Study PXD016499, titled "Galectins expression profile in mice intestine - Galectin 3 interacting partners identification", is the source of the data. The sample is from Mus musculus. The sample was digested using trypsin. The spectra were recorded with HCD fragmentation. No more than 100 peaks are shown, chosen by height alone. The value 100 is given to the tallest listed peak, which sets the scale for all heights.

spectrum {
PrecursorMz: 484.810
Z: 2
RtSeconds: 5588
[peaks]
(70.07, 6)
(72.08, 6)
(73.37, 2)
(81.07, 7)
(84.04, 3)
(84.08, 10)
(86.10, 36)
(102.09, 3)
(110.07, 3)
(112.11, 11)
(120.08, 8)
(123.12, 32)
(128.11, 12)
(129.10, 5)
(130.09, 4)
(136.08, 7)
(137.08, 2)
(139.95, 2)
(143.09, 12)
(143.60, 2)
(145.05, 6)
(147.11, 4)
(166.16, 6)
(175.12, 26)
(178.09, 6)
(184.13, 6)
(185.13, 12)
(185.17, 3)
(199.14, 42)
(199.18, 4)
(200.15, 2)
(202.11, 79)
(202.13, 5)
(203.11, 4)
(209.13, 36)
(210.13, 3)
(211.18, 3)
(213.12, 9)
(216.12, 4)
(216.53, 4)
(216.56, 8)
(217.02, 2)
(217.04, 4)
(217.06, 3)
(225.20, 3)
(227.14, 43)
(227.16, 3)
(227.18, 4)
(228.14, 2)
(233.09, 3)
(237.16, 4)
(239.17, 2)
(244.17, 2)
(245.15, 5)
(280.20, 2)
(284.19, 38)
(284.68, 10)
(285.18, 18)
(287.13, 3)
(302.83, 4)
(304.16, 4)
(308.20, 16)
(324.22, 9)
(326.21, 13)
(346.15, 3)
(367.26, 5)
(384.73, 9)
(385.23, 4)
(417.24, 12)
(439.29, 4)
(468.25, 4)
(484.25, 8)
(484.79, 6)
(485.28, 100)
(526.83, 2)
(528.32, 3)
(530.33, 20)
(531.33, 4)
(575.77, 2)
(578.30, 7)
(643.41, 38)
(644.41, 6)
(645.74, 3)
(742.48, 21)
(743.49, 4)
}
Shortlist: {"[Delta:H(2)C(2)]-LSVLLLER": "strong, 85%", "something else": "very weak, 15%"}
Calculated mass: 967.6066 Da
Matched intensity: 40%
Cleavages seen: 6 of 7
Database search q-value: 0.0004
Neutral mass: 967.605 Da
Residues the ladder does not order: L1-S2
Peak labels: V immonium (72.08), E-H2O immonium (84.04), L/I immonium (86.10), a1 (112.11), y1 (175.12), a2 (199.14), internal LL-CO (199.18), a2 M+1 (200.15), b2-H2O (209.13), b2-H2O M+1 (210.13), b2 (227.14), internal LL (227.18), b2 M+1 (228.14), y2-NH3 (287.13), y2 (304.16), b3-H2O (308.20), b3 (326.21), y3 (417.24), b4 (439.29), y4 (530.33), y4 M+1 (531.33), y5 (643.41), y5 M+1 (644.41), y6 (742.48), y6 M+1 (743.49)